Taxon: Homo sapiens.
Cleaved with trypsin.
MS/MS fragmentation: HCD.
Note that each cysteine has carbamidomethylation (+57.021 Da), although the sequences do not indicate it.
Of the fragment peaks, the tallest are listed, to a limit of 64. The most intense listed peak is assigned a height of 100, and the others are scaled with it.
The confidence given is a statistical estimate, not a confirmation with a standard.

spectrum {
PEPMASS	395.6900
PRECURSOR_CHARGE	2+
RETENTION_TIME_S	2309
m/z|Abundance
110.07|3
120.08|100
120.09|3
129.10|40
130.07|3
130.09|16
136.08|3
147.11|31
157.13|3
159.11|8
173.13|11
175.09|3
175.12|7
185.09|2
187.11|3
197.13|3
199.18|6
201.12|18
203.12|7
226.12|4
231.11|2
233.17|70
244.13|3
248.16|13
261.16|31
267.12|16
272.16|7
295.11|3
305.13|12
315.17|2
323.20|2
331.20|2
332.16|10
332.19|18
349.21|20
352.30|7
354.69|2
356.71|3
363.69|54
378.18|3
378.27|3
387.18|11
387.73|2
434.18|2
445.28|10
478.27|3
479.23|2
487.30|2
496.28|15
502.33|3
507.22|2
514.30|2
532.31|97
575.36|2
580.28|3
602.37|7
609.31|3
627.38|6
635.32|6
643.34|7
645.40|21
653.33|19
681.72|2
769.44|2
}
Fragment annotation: 120.08 -> immonium F, 129.10 -> y1-H2O, 130.09 -> y1-NH3, 147.11 -> y1, 231.11 -> b2-CH4SO, 248.16 -> y2, 267.12 -> a2, 295.11 -> b2, 331.20 -> y3-H2O, 349.21 -> y3, 363.69 -> parent-CH4SO(2+), 378.18 -> b3-CH4SO, 387.18 -> parent-NH3(2+), 478.27 -> y4-H2O, 479.23 -> b4-CH4SO, 496.28 -> y4, 580.28 -> b5-CH4SO, 643.34 -> y5
What it could be: {"M[+15.9949]FFTTK": "90%"}
Elemental formula: C37H55N7O10S
Mass error: -9.7 ppm
Matched intensity: 43%
Cleavages seen: 5 of 5
From protein: Large ribosomal subunit protein mL42 (MRPL42, Q9Y6G3)
Organism: Homo sapiens
Order taken from the database: none